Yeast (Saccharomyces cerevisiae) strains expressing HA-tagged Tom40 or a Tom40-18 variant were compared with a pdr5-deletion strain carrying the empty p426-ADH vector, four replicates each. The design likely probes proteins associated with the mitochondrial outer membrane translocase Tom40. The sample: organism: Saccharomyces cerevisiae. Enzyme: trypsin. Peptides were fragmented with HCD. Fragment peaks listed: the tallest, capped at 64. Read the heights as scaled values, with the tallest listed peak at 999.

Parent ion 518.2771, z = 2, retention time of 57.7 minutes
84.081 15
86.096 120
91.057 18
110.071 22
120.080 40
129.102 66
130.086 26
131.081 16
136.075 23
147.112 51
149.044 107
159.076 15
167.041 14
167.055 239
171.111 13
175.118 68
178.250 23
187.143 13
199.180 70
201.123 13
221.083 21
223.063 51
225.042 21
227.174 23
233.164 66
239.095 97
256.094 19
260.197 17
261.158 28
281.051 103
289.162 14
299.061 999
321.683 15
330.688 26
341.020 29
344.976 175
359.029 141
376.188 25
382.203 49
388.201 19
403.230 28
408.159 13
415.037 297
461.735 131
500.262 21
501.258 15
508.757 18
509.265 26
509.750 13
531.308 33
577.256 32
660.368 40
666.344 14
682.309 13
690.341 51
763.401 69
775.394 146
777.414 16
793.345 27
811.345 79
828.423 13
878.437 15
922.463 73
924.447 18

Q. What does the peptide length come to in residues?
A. The peptide is 8 residues long.

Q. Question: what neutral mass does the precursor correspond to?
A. 1034.540 Da, from (m/z − 1.00728) × 2.

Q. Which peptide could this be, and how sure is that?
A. IFDEKVER (probable, 90%)

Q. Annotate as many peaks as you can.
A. 84.08 [imm(K-NH3)]; 86.10 [imm(L/I)]; 120.08 [imm(F)]; 175.12 [y1]; 233.16 [a2]; 261.16 [b2]; 321.68 [y5-H2O^2]; 330.69 [y5^2]; 376.19 [b3]; 388.20 [y6^2]; 403.23 [y3]; 461.74 [y7^2]; 660.37 [y5]; 775.39 [y6]; 922.46 [y7]

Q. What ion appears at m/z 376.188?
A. The peak at m/z 376.188 is the ion b3, which here means the first 3 residues (IFD), charge 1+.

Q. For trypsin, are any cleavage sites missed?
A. 1 (after K5).

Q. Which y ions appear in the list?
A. y1, y3, y5, y6 and y7.